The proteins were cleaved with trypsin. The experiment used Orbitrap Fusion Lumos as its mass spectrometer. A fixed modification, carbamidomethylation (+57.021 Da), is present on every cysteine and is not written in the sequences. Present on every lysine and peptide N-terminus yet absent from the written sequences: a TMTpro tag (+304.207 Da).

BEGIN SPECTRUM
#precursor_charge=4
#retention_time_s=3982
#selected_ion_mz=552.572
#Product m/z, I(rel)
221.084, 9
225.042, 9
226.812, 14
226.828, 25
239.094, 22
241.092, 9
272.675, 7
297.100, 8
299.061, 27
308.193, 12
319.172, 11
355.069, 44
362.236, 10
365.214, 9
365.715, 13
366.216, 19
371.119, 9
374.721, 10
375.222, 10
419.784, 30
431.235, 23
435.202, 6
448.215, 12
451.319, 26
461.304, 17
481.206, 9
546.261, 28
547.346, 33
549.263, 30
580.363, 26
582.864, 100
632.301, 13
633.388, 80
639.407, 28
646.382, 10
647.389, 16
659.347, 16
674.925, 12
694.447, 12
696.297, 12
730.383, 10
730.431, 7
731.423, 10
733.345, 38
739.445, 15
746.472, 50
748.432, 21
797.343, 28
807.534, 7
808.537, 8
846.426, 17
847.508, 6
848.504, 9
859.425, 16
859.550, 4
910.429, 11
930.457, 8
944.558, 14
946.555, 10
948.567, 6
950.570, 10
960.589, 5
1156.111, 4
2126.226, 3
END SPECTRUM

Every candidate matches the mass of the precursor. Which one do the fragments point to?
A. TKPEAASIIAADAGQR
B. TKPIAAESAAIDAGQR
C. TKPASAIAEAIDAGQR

Pick C, TKPASAIAEAIDAGQR.

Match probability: 0.99
Assigned peaks: 419.784 [b2²⁺], 431.235 [y4], 546.261 [y5], 547.346 [b5²⁺], 582.864 [b6²⁺], 639.407 [b7²⁺], 659.347 [y6], 674.925 [b8²⁺], 730.383 [y7], 739.445 [b9²⁺], 859.425 [y8], 930.457 [y9]
Looks chimeric with: GVTAIITM[Oxidation]TESGR (3+, m/z 552.64): 319.172 [y3], 448.215 [y4], 461.304 [b2], 549.263 [y5], 633.388 [b4], 696.297 [y6], 746.472 [b5], 797.343 [y7], 859.550 [b6], 910.429 [y8]